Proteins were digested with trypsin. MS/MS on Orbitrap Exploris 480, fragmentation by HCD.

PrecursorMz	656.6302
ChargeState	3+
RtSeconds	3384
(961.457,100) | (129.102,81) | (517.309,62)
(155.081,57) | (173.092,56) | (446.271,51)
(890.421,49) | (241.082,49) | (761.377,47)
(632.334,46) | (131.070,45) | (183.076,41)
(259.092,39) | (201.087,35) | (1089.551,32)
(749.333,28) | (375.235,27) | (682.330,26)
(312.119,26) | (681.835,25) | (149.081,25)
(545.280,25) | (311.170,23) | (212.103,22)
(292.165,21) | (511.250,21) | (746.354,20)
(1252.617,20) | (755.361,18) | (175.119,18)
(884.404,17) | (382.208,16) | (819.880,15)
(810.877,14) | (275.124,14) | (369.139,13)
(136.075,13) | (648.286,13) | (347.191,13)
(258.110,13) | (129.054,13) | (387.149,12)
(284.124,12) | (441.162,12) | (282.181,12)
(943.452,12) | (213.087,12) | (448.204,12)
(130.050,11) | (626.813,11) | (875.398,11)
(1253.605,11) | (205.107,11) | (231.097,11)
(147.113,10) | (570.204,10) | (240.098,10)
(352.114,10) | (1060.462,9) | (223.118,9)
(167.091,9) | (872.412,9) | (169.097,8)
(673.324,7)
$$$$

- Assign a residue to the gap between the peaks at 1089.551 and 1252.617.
  The difference is 163.066, which corresponds to tyrosine (Y), residue mass 163.063.

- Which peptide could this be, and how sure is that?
  EAEEEQYKAEEDAASLR [confident, 99%]

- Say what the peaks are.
  imm Y at 136.075; a2 at 173.092; y1 at 175.119; b2-H2O at 183.076; b2 at 201.087; internal-EE-CO at 231.097; internal-EQ-H2O at 240.098; internal-EE-H2O at 241.082; internal-EQ at 258.110; internal-EE at 259.092; internal-YK at 292.165; b3-H2O at 312.119; internal-EEQ-H2O at 369.139; y3 at 375.235; internal-EEQ at 387.149; b4-H2O at 441.162; y4 at 446.271; y5 at 517.309; y10++ at 545.280; b5-H2O at 570.204; y11++ at 626.813; y6 at 632.334; y12-H2O++ at 681.835; y12-NH3++ at 682.330; y13-H2O++ at 746.354; y13++ at 755.361; y7 at 761.377; y14-H2O++ at 810.877; y14++ at 819.880; y8-H2O at 872.412; y15-H2O++ at 875.398; y15++ at 884.404; y8 at 890.421; y9-H2O at 943.452; y9 at 961.457; b9-H2O at 1060.462; y10 at 1089.551; y11 at 1252.617

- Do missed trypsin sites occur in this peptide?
  1: after K8.